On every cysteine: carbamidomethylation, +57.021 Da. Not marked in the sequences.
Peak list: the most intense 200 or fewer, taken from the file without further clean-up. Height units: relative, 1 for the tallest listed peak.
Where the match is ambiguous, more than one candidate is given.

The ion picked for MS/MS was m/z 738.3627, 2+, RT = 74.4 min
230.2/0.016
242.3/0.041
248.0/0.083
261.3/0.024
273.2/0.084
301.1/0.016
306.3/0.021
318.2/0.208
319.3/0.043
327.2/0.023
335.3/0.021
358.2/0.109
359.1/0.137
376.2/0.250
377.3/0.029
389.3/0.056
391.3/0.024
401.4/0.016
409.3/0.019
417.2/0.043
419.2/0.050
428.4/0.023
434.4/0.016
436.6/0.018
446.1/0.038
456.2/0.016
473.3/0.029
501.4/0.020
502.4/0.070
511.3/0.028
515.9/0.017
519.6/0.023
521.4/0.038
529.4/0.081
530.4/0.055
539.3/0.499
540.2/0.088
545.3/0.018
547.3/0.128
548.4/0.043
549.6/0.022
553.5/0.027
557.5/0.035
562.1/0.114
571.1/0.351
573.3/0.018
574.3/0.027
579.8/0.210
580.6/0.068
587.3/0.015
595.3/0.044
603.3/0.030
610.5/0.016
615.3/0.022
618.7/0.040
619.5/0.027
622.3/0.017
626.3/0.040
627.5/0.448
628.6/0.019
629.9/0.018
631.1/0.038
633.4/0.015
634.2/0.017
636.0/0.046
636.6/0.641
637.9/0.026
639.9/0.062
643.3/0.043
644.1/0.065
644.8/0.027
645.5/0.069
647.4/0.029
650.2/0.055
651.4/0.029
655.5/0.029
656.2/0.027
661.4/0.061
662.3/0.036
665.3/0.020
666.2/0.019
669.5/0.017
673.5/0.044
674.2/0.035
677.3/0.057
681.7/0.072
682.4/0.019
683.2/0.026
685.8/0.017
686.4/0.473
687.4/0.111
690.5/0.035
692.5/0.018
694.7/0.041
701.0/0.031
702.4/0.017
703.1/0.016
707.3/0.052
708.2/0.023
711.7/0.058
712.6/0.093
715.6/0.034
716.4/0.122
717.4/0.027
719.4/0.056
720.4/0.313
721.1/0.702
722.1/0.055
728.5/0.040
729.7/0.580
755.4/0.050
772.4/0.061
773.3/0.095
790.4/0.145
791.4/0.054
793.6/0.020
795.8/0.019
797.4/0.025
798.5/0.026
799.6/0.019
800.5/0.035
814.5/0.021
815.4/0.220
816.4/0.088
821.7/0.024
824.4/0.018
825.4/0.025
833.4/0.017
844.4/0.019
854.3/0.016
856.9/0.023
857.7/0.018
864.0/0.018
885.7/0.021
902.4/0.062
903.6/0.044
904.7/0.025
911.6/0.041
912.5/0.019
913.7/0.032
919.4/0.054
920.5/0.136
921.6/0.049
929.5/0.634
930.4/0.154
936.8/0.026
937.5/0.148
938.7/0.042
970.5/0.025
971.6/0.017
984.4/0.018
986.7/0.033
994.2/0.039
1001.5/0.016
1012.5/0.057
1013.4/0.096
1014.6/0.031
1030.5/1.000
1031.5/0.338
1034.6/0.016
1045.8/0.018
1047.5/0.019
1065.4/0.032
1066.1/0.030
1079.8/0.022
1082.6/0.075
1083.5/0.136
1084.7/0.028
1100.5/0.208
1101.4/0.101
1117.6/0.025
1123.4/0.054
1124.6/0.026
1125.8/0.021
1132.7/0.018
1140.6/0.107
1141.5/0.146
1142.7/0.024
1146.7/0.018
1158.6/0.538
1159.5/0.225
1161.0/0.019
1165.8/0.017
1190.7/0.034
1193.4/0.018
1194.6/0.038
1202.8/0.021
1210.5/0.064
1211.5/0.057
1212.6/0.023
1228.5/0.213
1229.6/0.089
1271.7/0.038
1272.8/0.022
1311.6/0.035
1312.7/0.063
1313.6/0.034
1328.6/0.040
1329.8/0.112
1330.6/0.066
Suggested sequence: GFIQTNEFYQTK
Match confidence: high, 99%
Alternatives: n/a
Modified residues: none
Calculated mass: 1474.7092 Da
Error: +1.1 ppm
Backbone bonds with an ion: 9 of 11
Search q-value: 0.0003
Protein: Dihydrolipoyl dehydrogenase (HNR31_000138, A0A7W0BYF8)
Position in protein: 299-310
Organism: Thermaerobacillus caldiproteolyticus
Observed mass: 1474.711 Da
Assignments: y(2) (248.0), b(3) (318.2), y(3)-H2O (358.2), y(3)-NH3 (359.1), y(3) (376.2), y(3) 13C (377.3), b(5)-H2O (529.4), y(4) (539.3), y(4) 13C (540.2), b(5) (547.3), b(5) 13C (548.4), y(9)^2 (579.8), y(10)-H2O^2 (627.5), y(10)^2 (636.6), b(6) (661.4), y(5) (686.4), y(5) 13C (687.4), precursor-H2O^2 (729.7), b(7)-H2O (772.4), b(7)-NH3 (773.3), b(7) (790.4), b(7) 13C (791.4), y(6)-H2O (797.4), y(6) (815.4), y(6) 13C (816.4), b(8)-H2O (919.4), b(8)-NH3 (920.5), b(8)-NH3 13C (921.6), y(7) (929.5), y(7) 13C (930.4), b(8) (937.5), b(8) 13C (938.7), y(8)-H2O (1012.5), y(8)-NH3 (1013.4), y(8)-NH3 13C (1014.6), y(8) (1030.5), y(8) 13C (1031.5), b(9)-H2O (1082.6), b(9)-NH3 (1083.5), b(9) (1100.5), b(9) 13C (1101.4), y(9)-H2O (1140.6), y(9)-NH3 (1141.5), y(9)-NH3 13C (1142.7), y(9) (1158.6), y(9) 13C (1159.5), b(10)-H2O (1210.5), b(10) (1228.5), b(10) 13C (1229.6), y(10) (1271.7), y(10) 13C (1272.8), b(11)-H2O (1311.6)

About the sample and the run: Sample organism: Thermaerobacillus caldiproteolyticus. The sample: strain: 1A02591; material: culture supernatant (secretome); medium: casein medium (0.3% casein, 0.2% yeast extract, artificial seawater, pH 7.5); time: 12 h growth at 55°C; extract: TCA/acetone precipitated proteins, trypsin digest; genome: JAEILW000000000. The proteins were cleaved with trypsin. Tandem mass spectra were obtained on LTQ Orbitrap Elite by means of CID fragmentation. Fragment masses are of low resolution, good to about 0.5 m/z.